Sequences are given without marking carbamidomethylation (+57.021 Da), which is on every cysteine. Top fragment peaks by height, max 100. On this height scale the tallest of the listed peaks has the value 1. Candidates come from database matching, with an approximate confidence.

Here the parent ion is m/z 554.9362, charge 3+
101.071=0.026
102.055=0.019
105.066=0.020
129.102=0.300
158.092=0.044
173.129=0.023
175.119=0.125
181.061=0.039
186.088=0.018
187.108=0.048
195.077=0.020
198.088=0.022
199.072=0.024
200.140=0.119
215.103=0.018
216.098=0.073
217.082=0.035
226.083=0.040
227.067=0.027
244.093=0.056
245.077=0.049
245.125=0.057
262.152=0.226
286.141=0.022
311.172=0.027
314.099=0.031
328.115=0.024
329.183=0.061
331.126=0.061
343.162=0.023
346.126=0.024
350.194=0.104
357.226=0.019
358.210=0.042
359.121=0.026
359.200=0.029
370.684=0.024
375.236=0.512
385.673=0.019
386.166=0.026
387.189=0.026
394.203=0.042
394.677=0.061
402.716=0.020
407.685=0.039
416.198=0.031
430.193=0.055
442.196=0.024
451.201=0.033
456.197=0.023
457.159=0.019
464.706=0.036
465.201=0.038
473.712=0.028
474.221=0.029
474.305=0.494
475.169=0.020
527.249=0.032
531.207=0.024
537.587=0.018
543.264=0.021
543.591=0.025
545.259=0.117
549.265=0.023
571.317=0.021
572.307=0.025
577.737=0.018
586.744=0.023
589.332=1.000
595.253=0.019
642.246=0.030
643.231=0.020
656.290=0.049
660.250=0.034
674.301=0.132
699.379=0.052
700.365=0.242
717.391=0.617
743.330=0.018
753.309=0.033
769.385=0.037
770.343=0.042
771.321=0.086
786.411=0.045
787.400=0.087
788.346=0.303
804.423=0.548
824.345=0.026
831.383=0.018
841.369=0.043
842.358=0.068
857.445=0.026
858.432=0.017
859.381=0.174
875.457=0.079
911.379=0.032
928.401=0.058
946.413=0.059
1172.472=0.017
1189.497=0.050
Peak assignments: [(175.119, "y1 +R"), (262.152, "y2 +S"), (375.236, "y3 +L"), (474.305, "y4 +V"), (589.332, "y5 +D"), (717.391, "y6 +Q"), (359.200, "y6++"), (804.423, "y7 +S"), (402.716, "y7++"), (875.457, "y8 +A"), (200.140, "b2 +AK"), (329.183, "b3 +E"), (545.259, "b5 +TD"), (674.301, "b6 +E"), (788.346, "b7 +N"), (394.677, "b7++"), (859.381, "b8 +A"), (430.193, "b8++"), (946.413, "b9 +S"), (473.712, "b9++"), (1189.497, "b11 +QD"), (595.253, "b11++"), (158.092, "y1-NH3"), (245.125, "y2-NH3"), (357.226, "y3-H2O"), (358.210, "y3-NH3"), (571.317, "y5-H2O"), (572.307, "y5-NH3"), (699.379, "y6-H2O"), (700.365, "y6-NH3"), (350.194, "y6-H2O++"), (786.411, "y7-H2O"), (787.400, "y7-NH3"), (394.203, "y7-NH3++"), (857.445, "y8-H2O"), (858.432, "y8-NH3"), (311.172, "b3-H2O"), (527.249, "b5-H2O"), (656.290, "b6-H2O"), (771.321, "b7-NH3"), (385.673, "b7-H2O++"), (386.166, "b7-NH3++"), (841.369, "b8-H2O"), (842.358, "b8-NH3"), (928.401, "b9-H2O"), (464.706, "b9-H2O++"), (465.201, "b9-NH3++"), (1172.472, "b11-NH3"), (586.744, "b11-NH3++"), (831.383, "a8"), (549.265, "prec-NH3+++"), (186.088, "NA internal"), (187.108, "DV-CO internal"), (198.088, "SQ-H2O internal"), (199.072, "TD-H2O internal"), (215.103, "DV internal"), (216.098, "SQ internal"), (217.082, "TD internal"), (226.083, "EN-H2O internal"), (227.067, "DE-H2O internal"), (244.093, "EN internal"), (245.077, "DE internal"), (328.115, "ETD-H2O internal"), (331.126, "SQD internal"), (343.162, "QDV internal"), (346.126, "ETD internal"), (359.121, "DEN internal"), (474.221, "KETD internal"), (475.169, "ETDE internal"), (101.071, "immonium Q"), (102.055, "immonium E")]
Peptide call: AKETDENASQDVLSR (0.80) or KAETDENASQDVLSR (0.15)

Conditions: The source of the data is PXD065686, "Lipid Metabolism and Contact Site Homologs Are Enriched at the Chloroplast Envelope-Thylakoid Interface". This sample is of Lathyrus oleraceus origin. Sample details: material: chloroplast membrane fraction; extract: sucrose gradient membrane fraction, in-gel tryptic digest. The protein sample was treated with trypsin for digestion. Tandem mass spectra were obtained on Orbitrap Eclipse.